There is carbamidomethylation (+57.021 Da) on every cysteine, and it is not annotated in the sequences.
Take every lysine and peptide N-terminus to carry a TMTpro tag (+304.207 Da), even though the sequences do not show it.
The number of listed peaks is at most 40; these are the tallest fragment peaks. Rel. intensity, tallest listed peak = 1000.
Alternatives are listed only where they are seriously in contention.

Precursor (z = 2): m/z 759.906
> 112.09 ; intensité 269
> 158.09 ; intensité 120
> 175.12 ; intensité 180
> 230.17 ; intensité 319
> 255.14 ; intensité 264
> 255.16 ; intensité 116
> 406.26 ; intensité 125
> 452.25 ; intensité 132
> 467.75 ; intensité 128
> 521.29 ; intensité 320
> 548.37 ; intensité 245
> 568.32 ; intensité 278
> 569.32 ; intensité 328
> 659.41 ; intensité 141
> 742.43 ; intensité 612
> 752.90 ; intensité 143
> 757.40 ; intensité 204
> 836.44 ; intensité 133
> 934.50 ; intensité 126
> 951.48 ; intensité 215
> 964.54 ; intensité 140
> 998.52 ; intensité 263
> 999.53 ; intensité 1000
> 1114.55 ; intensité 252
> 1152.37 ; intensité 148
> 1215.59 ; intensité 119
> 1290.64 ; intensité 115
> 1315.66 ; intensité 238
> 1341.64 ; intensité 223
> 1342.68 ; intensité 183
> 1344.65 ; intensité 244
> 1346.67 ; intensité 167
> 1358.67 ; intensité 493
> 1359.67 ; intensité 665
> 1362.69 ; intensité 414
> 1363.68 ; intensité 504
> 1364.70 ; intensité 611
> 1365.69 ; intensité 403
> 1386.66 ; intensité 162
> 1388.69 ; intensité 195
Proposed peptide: TDLETSPGAAPR
Conf.: strong
Modified residues: only the fixed ones
Calculated mass: 1517.8010 Da
Explained intensity: 19%
Backbone bonds with an ion: 4 of 11
Protein match: Capping protein, Arp2/3 and myosin-I linker protein 2 (CARMIL2, Q6F5E8)
Residues: 1115-1126
Species: Homo sapiens
Order not fixed by the main ion series: L3-S6, P7-P11
Peaks accounted for:
> 112.09 ; intensité 269 = imm. R-NH3
> 158.09 ; intensité 120 = y1-NH3
> 175.12 ; intensité 180 = y1
> 230.17 ; intensité 319 = none
> 255.14 ; intensité 264 = y2-NH3
> 255.16 ; intensité 116 = none
> 406.26 ; intensité 125 = b1
> 452.25 ; intensité 132 = none
> 467.75 ; intensité 128 = none
> 521.29 ; intensité 320 = b2
> 548.37 ; intensité 245 = none
> 568.32 ; intensité 278 = y6
> 569.32 ; intensité 328 = none
> 659.41 ; intensité 141 = none
> 742.43 ; intensité 612 = none
> 752.90 ; intensité 143 = none
> 757.40 ; intensité 204 = none
> 836.44 ; intensité 133 = none
> 934.50 ; intensité 126 = none
> 951.48 ; intensité 215 = b6
> 964.54 ; intensité 140 = none
> 998.52 ; intensité 263 = y10
> 999.53 ; intensité 1000 = none
> 1114.55 ; intensité 252 = none
> 1152.37 ; intensité 148 = none
> 1215.59 ; intensité 119 = none
> 1290.64 ; intensité 115 = none
> 1315.66 ; intensité 238 = none
> 1341.64 ; intensité 223 = none
> 1342.68 ; intensité 183 = none
> 1344.65 ; intensité 244 = none
> 1346.67 ; intensité 167 = none
> 1358.67 ; intensité 493 = none
> 1359.67 ; intensité 665 = none
> 1362.69 ; intensité 414 = none
> 1363.68 ; intensité 504 = none
> 1364.70 ; intensité 611 = none
> 1365.69 ; intensité 403 = none
> 1386.66 ; intensité 162 = none
> 1388.69 ; intensité 195 = none

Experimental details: The sample material stems from Homo sapiens. Sample conditions: run type: fraction series; material: spinal cord tissue; extract: high-pH reversed-phase peptide fraction; fraction: 43. Proteolysis: trypsin. Acquired on Orbitrap Astral with HCD.